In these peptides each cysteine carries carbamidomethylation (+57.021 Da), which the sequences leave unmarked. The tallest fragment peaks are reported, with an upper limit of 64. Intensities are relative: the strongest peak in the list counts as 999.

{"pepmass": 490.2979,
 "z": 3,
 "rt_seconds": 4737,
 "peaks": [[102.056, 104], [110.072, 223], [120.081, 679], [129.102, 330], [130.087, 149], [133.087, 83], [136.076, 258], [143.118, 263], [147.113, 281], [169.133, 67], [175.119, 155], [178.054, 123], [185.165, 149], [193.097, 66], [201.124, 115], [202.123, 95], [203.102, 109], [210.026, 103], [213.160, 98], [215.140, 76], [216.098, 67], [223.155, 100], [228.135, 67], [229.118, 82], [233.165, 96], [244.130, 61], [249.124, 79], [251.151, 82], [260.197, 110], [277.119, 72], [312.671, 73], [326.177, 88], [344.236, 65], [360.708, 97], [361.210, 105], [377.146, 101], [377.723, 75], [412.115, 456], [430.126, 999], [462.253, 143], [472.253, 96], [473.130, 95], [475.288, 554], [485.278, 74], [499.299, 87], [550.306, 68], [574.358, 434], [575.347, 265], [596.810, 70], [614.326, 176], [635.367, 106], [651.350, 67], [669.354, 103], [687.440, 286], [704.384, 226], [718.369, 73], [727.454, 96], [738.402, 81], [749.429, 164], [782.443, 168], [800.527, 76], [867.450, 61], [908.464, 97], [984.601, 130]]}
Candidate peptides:
1. IDKQPSILVGGTLK (prob. 0.99)
Formula: C66H117N17O20
Theoretical neutral mass: 1467.8661 Da
From protein: Nuclear protein STH1/NPS1 (STH1, P32597)
Organism: Saccharomyces cerevisiae
Stretches of unproven order: I1-D2, K3-Q4, P5-S6, G10-T12
Ion assignments: y1 at 147.113 | y2 at 260.197 | y5 at 475.288 | y6 at 574.358 | y7 at 687.440 | y8 at 800.527 | y10 at 984.601 | b2 at 229.118 | b4 at 485.278 | b6 at 669.354 | b7 at 782.443 | y1-H2O at 129.102 | y1-NH3 at 130.087 | b6-H2O at 651.350 | b6-H2O++ at 326.177 | a2 at 201.124 | internal-GGT at 216.098

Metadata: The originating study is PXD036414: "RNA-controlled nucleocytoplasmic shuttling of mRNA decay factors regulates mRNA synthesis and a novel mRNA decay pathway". Sample origin: Saccharomyces cerevisiae. Conditions of this sample: treatment: anti-FLAG pull-down (bait Xrn1-FLAG); extract: SDS-PAGE in-gel tryptic digest. Proteins were cut into peptides with trypsin. For these measurements the instrument was Q Exactive and fragmentation was done by HCD.